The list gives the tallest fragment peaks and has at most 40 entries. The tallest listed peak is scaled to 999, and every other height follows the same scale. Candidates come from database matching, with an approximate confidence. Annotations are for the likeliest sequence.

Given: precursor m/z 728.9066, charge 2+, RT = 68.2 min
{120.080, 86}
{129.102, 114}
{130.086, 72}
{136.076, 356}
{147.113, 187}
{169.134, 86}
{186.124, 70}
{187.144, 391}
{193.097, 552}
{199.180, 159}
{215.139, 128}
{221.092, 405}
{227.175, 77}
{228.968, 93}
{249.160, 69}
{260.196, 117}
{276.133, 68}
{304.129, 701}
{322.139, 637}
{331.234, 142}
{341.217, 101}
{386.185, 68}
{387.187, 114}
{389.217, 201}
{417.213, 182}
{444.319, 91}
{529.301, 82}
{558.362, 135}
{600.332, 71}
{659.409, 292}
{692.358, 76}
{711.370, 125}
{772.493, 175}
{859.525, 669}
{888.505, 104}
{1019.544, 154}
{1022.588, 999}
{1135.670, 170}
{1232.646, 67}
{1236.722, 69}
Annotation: y1+ +K = 147.113; y2+ +L = 260.196; y3+ +A = 331.234; y4+ +L = 444.319; y5+ +N = 558.362; y6+ +T = 659.409; y7+ +L = 772.493; y8+ +S = 859.525; y9+ +Y = 1022.588; y10+ +I = 1135.670; y11+ +T = 1236.722; b2+ +GY = 221.092; b3+ +T = 322.139; y1-H2O+ = 129.102; y1-NH3+ = 130.086; b3-H2O+ = 304.129; b4-H2O+ = 417.213; a2+ = 193.097; internal TI-CO = 187.144; internal TI = 215.139; imm(Y) = 136.076
Best candidate: GYTIYSLTNLALK (99%)
PTMs: none
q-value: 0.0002
Precursor neutral mass: 1455.799 Da
Order taken from the database: G1-Y2

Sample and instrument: Sample details: organism: Metallosphaera javensis and Candidatus Micrarchaeota ARM-1; material: whole cells; treatment: co-culture with symbiont ARM-1. The sample was digested using trypsin. Instrument = Orbitrap Exploris 480; fragmentation = HCD.